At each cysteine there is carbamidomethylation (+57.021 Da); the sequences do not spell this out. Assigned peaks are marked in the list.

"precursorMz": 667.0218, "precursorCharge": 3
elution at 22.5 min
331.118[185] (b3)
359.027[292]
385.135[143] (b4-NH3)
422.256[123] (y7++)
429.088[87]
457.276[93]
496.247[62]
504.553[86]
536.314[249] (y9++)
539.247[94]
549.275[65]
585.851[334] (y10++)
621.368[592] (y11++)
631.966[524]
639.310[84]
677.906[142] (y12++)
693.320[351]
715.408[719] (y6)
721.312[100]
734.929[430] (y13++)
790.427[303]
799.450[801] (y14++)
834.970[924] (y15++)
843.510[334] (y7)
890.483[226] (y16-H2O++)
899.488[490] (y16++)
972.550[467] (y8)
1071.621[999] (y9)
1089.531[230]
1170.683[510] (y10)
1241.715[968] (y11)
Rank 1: SNEAENIAVVEKPLKSDR - 99%
Modified residues: none
Monoisotopic mass: 1998.0382 Da
Precursor mass error: +2.7 ppm
Intensity explained: 78%
Backbone bonds with an ion: 11 of 17
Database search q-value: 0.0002

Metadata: organism=Arabidopsis thaliana. Sample conditions: material: rosette leaf, StrepTactin affinity eluate. Protease for the digest: trypsin. MS instrument: Q Exactive.